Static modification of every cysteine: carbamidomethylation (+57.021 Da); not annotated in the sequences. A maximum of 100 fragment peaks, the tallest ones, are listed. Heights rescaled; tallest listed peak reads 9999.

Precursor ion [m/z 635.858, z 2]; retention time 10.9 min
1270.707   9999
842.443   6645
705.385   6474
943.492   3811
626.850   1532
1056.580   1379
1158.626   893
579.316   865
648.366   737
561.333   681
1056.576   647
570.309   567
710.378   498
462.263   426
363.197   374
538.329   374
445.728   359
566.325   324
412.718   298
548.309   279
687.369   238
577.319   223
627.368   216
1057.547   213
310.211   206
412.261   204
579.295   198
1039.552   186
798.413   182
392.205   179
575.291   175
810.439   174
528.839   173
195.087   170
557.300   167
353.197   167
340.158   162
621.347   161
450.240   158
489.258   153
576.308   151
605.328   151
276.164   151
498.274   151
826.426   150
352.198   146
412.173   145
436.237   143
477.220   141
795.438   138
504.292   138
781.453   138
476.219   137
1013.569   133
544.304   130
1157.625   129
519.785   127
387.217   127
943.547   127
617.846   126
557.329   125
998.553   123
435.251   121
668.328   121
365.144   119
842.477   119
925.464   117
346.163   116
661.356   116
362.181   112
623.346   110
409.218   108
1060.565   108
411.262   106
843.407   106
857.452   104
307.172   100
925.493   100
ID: LTLTHGSVVSTR
Estimated confidence: 0.99
PTMs: none
Molecular formula: C54H95N17O18
Matched intensity: 83%
Bonds covered: 10 of 11
Organism: Mus musculus
Neutral mass: 1269.701 Da
Peptide ends: one end was not made by the enzyme
Order taken from the database: T11-R12
Annotation: [(276.164, "y(2)"), (363.197, "y(3)"), (462.263, "y(4)"), (561.333, "y(5)"), (648.366, "y(6)"), (705.385, "y(7)"), (353.197, "y(7)++"), (842.443, "y(8)"), (943.492, "y(9)"), (1056.580, "y(10)"), (1157.625, "y(11)"), (579.316, "y(11)++"), (566.325, "b(5)"), (623.346, "b(6)"), (710.378, "b(7)"), (498.274, "b(10)++"), (346.163, "y(3)-NH3"), (544.304, "y(5)-NH3"), (687.369, "y(7)-H2O"), (412.718, "y(8)-H2O++"), (925.493, "y(9)-H2O"), (1039.552, "y(10)-NH3"), (519.785, "y(10)-H2O++"), (570.309, "y(11)-H2O++"), (310.211, "b(3)-H2O"), (411.262, "b(4)-H2O"), (548.309, "b(5)-H2O"), (605.328, "b(6)-H2O"), (538.329, "a(5)"), (626.850, "precursor-H2O++"), (1270.707, "precursor"), (195.087, "internal HG"), (352.198, "internal LTH"), (409.218, "internal LTHG")]

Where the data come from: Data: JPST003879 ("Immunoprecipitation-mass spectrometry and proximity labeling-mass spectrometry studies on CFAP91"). The sample is from Mus musculus. Experimental condition: method: nanoLC-MS/MS, timsTOF Pro. The protease used was trypsin.